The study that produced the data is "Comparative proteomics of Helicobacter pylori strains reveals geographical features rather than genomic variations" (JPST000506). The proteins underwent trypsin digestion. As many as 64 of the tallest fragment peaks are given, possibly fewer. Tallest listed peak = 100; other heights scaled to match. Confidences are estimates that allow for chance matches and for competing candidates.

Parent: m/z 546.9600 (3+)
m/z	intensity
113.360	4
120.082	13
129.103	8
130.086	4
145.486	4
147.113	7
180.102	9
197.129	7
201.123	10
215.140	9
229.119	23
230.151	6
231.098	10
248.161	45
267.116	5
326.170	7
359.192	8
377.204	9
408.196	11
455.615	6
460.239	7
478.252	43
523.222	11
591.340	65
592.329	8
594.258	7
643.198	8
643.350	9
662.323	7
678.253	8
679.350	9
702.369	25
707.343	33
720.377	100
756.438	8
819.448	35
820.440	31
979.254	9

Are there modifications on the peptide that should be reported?
Yes, it has oxidation on M2.

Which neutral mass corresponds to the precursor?
Subtract 1.00728 from the m/z and multiply the result by 3: 1637.858 Da.

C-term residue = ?
Lysine (K).

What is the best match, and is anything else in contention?
1. LM(ox)FLDALVEITETK (prob. 0.99)

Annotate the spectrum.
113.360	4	?
120.082	13	imm(F)
129.103	8	y1-H2O
130.086	4	y1-NH3
145.486	4	?
147.113	7	y1
180.102	9	y3-H2O^2
197.129	7	b2-CH4SO
201.123	10	internal-LD-CO
215.140	9	internal-IT
229.119	23	internal-LD
230.151	6	y2-H2O
231.098	10	internal-TE
248.161	45	y2
267.116	5	?
326.170	7	?
359.192	8	y3-H2O
377.204	9	y3
408.196	11	b3
455.615	6	?
460.239	7	y4-H2O
478.252	43	y4
523.222	11	internal-M(ox)FLD
591.340	65	y5
592.329	8	?
594.258	7	?
643.198	8	?
643.350	9	b6-CH4SO
662.323	7	?
678.253	8	?
679.350	9	a6
702.369	25	y6-H2O
707.343	33	b6
720.377	100	y6
756.438	8	?
819.448	35	y7
820.440	31	?
979.254	9	?

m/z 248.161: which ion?
That peak, m/z 248.161, is y2: the last 2 residues (TK), charge 1+.

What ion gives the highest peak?
At m/z 720.377: y6, corresponding to the last 6 residues (EITETK), charge 1+.